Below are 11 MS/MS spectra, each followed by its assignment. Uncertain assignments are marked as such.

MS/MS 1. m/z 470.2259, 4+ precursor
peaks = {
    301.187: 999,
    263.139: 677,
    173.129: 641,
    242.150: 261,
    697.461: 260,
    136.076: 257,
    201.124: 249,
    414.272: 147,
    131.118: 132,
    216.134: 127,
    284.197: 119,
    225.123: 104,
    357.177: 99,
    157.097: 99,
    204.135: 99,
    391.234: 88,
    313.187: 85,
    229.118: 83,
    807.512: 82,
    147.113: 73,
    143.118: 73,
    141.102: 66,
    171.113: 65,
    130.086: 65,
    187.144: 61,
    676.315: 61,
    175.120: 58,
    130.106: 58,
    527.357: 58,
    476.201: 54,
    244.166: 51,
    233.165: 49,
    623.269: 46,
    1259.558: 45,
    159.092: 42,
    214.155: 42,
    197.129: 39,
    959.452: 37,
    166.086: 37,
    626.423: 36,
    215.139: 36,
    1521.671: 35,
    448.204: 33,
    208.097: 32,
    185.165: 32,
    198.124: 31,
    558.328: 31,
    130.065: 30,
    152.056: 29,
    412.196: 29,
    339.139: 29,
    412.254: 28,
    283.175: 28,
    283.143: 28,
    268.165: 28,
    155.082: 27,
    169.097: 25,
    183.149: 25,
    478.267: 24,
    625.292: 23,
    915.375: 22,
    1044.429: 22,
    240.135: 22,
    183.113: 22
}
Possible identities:
1) GVSLSNHHFYEESKPF [high, 85%]
Intensity explained: 24%
Cleavages seen: 6 of 15
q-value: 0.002
Peaks accounted for: {"136.076": "immonium Y", "157.097": "b2", "166.086": "y1", "216.134": "a3", "263.139": "y2", "313.187": "internal SKP", "339.139": "internal SNH", "391.234": "y3", "476.201": "internal SNHH", "478.267": "y4", "1521.671": "y12"}

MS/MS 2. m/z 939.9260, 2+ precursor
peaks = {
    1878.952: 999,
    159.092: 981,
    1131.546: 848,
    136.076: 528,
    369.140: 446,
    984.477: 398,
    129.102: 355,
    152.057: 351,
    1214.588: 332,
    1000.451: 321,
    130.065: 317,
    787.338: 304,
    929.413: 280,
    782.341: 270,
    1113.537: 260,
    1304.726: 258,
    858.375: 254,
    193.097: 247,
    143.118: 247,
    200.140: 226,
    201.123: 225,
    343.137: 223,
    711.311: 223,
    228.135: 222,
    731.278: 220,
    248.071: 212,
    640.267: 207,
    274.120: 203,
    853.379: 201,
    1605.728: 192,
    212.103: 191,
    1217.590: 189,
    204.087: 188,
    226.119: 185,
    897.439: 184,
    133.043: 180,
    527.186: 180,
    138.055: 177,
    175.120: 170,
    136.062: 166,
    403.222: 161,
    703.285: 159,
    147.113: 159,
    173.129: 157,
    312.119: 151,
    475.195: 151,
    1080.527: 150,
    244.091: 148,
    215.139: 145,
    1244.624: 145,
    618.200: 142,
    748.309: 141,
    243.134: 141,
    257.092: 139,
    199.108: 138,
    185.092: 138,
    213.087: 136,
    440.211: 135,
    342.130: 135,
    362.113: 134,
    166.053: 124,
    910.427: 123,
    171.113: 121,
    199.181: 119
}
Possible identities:
1) WSSC[Carbamidomethyl]NIFSTQDHAAAAI [high, 90%]
Intensity explained: 29%
Cleavages seen: 5 of 16
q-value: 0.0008
Peaks accounted for: {"133.043": "immonium C(cam)", "159.092": "immonium W", "274.120": "b2", "343.137": "b3-H2O", "362.113": "internal SC[Carbamidomethyl]N", "440.211": "y9-H2O++", "475.195": "internal SC[Carbamidomethyl]NI", "618.200": "b5-NH3", "731.278": "b6-NH3", "748.309": "b6", "897.439": "y9", "984.477": "y10", "1113.537": "y11-H2O", "1131.546": "y11", "1244.624": "y12", "1605.728": "y15"}

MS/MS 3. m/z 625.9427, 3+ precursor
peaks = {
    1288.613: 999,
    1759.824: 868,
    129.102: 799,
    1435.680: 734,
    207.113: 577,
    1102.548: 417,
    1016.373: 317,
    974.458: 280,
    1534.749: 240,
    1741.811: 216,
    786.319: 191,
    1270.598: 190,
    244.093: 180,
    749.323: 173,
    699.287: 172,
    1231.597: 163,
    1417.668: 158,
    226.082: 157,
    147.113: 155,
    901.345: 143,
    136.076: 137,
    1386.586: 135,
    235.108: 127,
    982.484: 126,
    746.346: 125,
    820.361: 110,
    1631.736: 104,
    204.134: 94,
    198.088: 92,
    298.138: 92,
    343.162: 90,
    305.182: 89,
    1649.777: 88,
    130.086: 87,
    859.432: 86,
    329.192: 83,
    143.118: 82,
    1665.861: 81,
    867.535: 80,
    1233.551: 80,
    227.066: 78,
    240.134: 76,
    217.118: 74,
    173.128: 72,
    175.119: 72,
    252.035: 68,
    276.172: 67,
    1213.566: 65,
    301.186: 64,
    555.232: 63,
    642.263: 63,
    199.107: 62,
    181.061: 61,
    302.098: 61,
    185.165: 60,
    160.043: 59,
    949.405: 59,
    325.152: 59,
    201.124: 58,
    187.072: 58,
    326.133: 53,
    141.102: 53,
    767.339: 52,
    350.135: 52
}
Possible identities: unassigned

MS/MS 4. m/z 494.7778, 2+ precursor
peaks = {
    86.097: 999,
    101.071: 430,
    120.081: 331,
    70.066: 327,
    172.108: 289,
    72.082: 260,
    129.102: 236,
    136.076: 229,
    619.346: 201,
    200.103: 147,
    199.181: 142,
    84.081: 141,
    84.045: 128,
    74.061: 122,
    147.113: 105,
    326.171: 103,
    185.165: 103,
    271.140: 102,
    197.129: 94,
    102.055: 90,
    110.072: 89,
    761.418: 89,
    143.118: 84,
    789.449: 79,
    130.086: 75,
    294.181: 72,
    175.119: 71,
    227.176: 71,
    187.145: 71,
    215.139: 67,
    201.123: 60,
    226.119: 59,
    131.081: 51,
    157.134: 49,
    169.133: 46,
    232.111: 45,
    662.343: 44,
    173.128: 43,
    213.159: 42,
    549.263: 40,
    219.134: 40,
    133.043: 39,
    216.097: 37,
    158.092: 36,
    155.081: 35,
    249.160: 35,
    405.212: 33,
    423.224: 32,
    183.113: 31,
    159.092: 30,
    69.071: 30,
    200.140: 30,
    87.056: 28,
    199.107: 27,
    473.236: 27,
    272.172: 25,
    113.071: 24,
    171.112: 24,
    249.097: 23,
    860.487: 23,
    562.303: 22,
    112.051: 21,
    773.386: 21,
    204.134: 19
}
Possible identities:
1) [Carbamidomethyl]-AAAVPVEFK [high, 85%]
Intensity explained: 50%
Cleavages seen: 7 of 8
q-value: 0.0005
Peaks accounted for: {"70.066": "immonium P", "72.082": "immonium V", "84.045": "immonium E-H2O", "84.081": "immonium K-NH3", "101.071": "a1", "102.055": "immonium E", "120.081": "immonium F", "129.102": "y1-H2O", "130.086": "y1-NH3", "147.113": "y1", "172.108": "a2", "200.103": "b2", "271.140": "b3", "294.181": "y2", "326.171": "internal PVE", "405.212": "y3-H2O", "423.224": "y3", "473.236": "internal PVEF", "619.346": "y5", "789.449": "y7", "860.487": "y8"}

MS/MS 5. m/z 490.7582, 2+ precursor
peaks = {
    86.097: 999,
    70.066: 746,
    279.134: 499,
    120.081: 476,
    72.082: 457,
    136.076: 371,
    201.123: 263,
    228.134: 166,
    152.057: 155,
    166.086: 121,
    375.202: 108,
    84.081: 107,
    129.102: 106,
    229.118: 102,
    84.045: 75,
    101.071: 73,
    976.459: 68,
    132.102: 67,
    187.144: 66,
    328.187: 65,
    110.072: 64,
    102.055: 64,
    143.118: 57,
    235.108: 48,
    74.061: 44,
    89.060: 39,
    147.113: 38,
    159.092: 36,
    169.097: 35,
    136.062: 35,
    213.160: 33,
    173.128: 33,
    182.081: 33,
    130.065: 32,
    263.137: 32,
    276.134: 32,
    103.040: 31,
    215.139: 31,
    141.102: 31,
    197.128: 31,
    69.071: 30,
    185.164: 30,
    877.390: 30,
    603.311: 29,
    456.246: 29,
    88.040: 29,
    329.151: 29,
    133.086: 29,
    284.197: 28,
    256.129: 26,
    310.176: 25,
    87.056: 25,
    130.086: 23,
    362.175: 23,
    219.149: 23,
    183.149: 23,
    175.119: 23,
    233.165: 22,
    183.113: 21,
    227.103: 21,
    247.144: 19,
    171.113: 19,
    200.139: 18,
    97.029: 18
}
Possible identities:
1) DIVQFVPY [high, 95%]
Intensity explained: 73%
Cleavages seen: 6 of 7
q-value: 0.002
Peaks accounted for: {"70.066": "immonium P", "72.082": "immonium V", "84.045": "immonium Q-NH3", "86.097": "immonium L/I", "88.040": "a1", "101.071": "immonium Q", "120.081": "immonium F", "136.076": "immonium Y", "182.081": "y1", "185.164": "internal IV-CO", "197.128": "internal VP", "200.139": "internal VQ-CO", "201.123": "a2", "213.160": "internal IV", "219.149": "internal FV-CO", "228.134": "internal VQ", "229.118": "b2", "247.144": "internal FV", "276.134": "internal QF", "279.134": "y2", "310.176": "b3-H2O", "328.187": "b3", "375.202": "internal VQF", "456.246": "b4", "603.311": "b5"}

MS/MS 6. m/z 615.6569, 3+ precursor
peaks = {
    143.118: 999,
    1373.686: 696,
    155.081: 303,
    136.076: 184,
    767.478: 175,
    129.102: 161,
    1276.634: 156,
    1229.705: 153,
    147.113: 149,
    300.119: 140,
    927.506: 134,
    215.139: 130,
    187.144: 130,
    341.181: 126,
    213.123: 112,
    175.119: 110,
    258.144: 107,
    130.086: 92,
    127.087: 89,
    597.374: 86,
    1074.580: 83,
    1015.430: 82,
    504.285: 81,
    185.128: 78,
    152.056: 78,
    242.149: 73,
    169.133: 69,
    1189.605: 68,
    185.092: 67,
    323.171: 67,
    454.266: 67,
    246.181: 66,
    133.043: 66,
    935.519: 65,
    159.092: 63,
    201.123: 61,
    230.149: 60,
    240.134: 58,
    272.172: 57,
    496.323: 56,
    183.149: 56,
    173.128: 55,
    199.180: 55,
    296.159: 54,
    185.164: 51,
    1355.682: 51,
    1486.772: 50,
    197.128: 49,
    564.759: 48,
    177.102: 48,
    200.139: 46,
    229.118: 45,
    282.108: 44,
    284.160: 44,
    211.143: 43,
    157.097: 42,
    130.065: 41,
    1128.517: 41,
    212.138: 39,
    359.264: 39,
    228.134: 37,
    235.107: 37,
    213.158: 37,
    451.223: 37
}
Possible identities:
1) [Carbamidomethyl]-LSTLPSDFC[Carbamidomethyl]GLTHLVK [moderate, 70%]
Peaks accounted for: {"129.102": "y1-H2O", "130.086": "y1-NH3", "133.043": "immonium C(cam)", "143.118": "a1", "147.113": "y1", "157.097": "internal PS-CO", "183.149": "internal LP-CO", "185.092": "internal PS", "185.164": "internal LV-CO", "187.144": "internal TL-CO", "197.128": "internal TL-H2O", "211.143": "internal LP", "213.158": "internal LV", "215.139": "internal TL", "230.149": "a2", "240.134": "b2-H2O", "246.181": "y2", "258.144": "b2", "282.108": "internal PSD-H2O", "300.119": "internal PSD", "341.181": "b3-H2O", "359.264": "y3", "454.266": "b4-H2O", "496.323": "y4", "597.374": "y5", "767.478": "y7", "927.506": "y8", "1074.580": "y9", "1189.605": "y10", "1276.634": "y11", "1355.682": "y12-H2O", "1373.686": "y12", "1486.772": "y13"}

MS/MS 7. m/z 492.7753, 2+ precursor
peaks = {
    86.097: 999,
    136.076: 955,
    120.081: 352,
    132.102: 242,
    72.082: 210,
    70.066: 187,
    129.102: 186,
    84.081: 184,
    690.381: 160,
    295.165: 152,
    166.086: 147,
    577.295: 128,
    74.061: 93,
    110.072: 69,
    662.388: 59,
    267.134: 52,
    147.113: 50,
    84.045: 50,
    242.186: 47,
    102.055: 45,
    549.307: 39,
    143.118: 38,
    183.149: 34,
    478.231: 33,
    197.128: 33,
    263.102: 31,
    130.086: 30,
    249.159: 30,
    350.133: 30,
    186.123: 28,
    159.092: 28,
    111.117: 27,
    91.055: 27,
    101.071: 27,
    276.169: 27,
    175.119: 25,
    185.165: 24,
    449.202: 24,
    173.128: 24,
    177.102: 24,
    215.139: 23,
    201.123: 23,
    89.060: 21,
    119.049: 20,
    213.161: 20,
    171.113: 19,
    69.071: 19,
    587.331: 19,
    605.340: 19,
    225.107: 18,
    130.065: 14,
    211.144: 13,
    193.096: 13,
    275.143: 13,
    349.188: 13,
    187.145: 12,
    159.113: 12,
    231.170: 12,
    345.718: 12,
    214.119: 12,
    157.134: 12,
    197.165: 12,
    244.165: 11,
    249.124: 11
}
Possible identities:
1) KGYEVIYL [very high, 98%]
Intensity explained: 64%
Cleavages seen: 6 of 7
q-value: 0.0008
Peaks accounted for: {"72.082": "immonium V", "84.045": "immonium E-H2O", "84.081": "immonium K-NH3", "86.097": "immonium L/I", "102.055": "immonium E", "132.102": "y1", "136.076": "immonium Y", "185.165": "internal VI-CO", "186.123": "b2", "213.161": "internal VI", "295.165": "y2", "349.188": "b3", "350.133": "internal GYE", "449.202": "internal GYEV", "478.231": "b4", "549.307": "a5", "577.295": "b5", "662.388": "a6", "690.381": "b6"}

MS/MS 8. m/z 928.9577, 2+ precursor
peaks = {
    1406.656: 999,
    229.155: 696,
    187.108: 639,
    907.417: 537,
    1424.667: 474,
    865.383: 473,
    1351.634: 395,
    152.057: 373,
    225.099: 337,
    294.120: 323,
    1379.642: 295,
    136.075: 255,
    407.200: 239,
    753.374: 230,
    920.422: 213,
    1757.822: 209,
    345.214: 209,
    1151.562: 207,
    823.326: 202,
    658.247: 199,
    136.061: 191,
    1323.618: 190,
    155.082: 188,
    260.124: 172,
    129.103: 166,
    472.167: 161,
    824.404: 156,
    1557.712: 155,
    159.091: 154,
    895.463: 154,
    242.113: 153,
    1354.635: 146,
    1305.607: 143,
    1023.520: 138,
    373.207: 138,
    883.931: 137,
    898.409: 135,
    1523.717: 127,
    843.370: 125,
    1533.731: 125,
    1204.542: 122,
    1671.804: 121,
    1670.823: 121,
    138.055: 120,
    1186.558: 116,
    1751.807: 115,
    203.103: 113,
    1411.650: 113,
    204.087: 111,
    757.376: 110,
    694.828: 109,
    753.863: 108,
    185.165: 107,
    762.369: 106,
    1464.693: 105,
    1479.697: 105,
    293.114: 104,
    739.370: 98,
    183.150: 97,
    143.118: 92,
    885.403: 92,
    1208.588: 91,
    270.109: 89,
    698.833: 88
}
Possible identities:
1) KGPEAAGAAAAQQGGYEIPA [moderate, 75%]
Peaks accounted for: {"136.075": "immonium Y", "187.108": "y2", "895.463": "b11", "1023.520": "b12", "1151.562": "b13", "1208.588": "b14", "1411.650": "b16-NH3", "1557.712": "b17", "1670.823": "b18", "1671.804": "y18"}

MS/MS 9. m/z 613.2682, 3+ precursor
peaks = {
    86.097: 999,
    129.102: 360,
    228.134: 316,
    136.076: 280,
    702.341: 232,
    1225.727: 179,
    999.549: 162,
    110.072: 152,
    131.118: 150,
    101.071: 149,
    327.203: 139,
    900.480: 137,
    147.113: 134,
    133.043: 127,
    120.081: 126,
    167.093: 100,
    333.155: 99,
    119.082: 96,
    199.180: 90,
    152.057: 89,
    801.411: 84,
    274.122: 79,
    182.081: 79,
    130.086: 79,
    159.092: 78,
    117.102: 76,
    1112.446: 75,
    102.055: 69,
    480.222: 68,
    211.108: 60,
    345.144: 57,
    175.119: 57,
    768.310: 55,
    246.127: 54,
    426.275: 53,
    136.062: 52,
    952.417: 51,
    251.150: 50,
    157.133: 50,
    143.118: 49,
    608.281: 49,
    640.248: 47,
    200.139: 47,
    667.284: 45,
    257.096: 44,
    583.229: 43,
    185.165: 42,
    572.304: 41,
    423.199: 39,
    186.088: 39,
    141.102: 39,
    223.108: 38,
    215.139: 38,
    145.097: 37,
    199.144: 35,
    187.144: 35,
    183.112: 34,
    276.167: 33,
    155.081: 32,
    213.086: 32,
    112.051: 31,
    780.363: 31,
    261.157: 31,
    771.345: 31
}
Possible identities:
1) [Carbamidomethyl]-TC[Carbamidomethyl]EWIHDSSLSASC[Carbamidomethyl]K [very low, 30%]
Peaks accounted for: {"86.097": "immonium L/I", "102.055": "immonium E", "110.072": "immonium H", "129.102": "y1-H2O", "130.086": "y1-NH3", "133.043": "immonium C(cam)", "147.113": "y1", "159.092": "immonium W"}

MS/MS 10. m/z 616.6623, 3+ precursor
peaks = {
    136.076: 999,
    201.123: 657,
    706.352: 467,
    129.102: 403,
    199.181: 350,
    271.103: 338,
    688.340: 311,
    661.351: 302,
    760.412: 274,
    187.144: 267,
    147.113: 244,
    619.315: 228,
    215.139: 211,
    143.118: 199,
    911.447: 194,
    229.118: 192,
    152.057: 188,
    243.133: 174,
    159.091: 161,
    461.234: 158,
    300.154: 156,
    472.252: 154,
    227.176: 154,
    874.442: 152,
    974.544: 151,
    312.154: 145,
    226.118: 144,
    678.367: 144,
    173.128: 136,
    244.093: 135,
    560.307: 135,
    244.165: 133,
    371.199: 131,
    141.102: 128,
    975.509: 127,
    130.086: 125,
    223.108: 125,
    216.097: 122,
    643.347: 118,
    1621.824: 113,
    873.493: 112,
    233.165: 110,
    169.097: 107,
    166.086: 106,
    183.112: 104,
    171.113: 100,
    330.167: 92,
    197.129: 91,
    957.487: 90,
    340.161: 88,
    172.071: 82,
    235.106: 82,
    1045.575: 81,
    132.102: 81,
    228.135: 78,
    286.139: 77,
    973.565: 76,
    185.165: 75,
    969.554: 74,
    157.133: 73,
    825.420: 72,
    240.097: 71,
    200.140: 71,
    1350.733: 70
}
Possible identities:
1) RDVTFSPATIEEELIK [very high, 99%]
Intensity explained: 29%
Cleavages seen: 10 of 15
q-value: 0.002
Peaks accounted for: {"129.102": "y1-H2O", "130.086": "y1-NH3", "147.113": "y1", "187.144": "y3++", "371.199": "b3", "472.252": "b4", "619.315": "b5", "688.340": "b6-H2O", "706.352": "b6", "760.412": "y6", "873.493": "y7", "874.442": "b8", "957.487": "b9-H2O", "974.544": "y8", "1045.575": "y9"}

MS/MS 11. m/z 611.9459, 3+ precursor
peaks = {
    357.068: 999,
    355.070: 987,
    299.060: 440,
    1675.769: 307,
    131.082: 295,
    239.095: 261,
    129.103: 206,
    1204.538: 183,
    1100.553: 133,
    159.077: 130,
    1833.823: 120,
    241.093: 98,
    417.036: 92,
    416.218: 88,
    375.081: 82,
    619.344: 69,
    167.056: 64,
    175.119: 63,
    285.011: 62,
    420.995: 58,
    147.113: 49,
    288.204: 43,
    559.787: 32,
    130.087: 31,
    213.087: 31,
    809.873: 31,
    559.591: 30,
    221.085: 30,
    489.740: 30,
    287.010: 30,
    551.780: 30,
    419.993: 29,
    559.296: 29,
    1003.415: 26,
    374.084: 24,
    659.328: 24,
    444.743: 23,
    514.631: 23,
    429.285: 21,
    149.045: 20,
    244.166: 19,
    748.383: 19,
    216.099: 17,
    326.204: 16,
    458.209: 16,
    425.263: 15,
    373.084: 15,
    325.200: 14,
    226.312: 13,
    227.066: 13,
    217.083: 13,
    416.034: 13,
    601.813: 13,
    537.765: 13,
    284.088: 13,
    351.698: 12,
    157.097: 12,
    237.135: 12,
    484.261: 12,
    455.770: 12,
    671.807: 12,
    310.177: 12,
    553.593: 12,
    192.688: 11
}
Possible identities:
1) SAGGDEN[Deamidated]KENERPSAGSK [high, 90%]
Intensity explained: 24%
Cleavages seen: 8 of 17
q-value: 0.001
Peaks accounted for: {"129.103": "y1-H2O", "130.087": "y1-NH3", "131.082": "a2", "147.113": "y1", "159.077": "b2", "216.099": "b3", "351.698": "y7++", "416.218": "y8++", "537.765": "y10++", "601.813": "y11++", "659.328": "y12++", "809.873": "y15++", "1003.415": "b10", "1675.769": "y16", "1833.823": "prec"}

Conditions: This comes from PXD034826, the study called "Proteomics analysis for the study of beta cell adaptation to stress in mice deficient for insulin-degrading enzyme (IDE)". This one is from Mus musculus. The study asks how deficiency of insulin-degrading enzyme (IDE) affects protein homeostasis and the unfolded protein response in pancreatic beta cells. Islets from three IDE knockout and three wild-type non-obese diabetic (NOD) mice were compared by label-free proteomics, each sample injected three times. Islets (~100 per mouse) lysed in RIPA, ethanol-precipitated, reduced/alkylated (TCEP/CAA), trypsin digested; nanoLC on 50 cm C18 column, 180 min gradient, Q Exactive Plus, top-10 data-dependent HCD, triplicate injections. Peptides were generated by digestion with trypsin. Where isotope peaks gave a fragment's charge, it was converted to its singly charged m/z.